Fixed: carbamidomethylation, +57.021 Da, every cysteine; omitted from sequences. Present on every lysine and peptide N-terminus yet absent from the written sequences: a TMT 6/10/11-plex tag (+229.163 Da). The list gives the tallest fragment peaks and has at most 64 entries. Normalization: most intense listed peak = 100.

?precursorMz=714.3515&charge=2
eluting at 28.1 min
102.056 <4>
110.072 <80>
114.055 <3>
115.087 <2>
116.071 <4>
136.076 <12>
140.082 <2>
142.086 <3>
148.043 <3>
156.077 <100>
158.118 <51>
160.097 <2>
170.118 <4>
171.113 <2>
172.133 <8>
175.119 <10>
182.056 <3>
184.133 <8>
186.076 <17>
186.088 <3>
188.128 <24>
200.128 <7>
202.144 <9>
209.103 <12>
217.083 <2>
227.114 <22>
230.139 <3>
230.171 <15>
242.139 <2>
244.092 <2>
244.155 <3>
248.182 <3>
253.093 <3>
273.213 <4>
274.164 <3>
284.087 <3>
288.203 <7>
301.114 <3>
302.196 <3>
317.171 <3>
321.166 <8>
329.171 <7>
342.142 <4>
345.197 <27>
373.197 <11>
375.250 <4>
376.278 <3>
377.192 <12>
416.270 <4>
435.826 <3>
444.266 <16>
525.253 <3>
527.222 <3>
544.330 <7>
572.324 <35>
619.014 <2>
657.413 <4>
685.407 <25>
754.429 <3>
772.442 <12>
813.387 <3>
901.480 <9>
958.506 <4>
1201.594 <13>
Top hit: DVQLSEGQDAH (confidence 99%)
PTMs: only the fixed ones
Elemental formula: C56[13C]4H95N16[15N]O23
Calculated mass: 1426.6891 Da
Precursor mass error: -0.5 ppm
Explained intensity: 60%
Backbone bonds with an ion: 10 of 10
Protein's organism: Mus musculus
Precursor neutral mass: 1426.688 Da
Cleavage: one end was not made by the enzyme
Residues whose order the peaks leave open: none
Explained peaks: 102.056 Imm-E, 110.072 Imm-H, 156.077 y1, 186.088 internal-GQ, 209.103 y2-H2O, 217.083 internal-SE, 227.114 y2, 230.171 whole tag, 244.092 internal-QD, 301.114 internal-GQD, 342.142 y3, 345.197 b1, 416.270 a2, 444.266 b2, 527.222 y5, 544.330 a3, 572.324 b3, 657.413 a4, 685.407 b4, 754.429 b5-H2O, 772.442 b5, 901.480 b6, 958.506 b7, 1201.594 b9

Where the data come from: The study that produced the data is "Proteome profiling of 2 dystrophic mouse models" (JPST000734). The sample under study is from Mus musculus. Conditions of this sample: strain: C57BL/6 background; material: tibialis anterior muscle; health: mixed: healthy and Duchenne muscular dystrophy models; multiplexed genotypes: wild type, mdx, mdx52 (3 mice each); fraction: IEF fraction 07. Digestion of the proteins employed trypsin. Note that the data were acquired on Q Exactive with HCD fragmentation.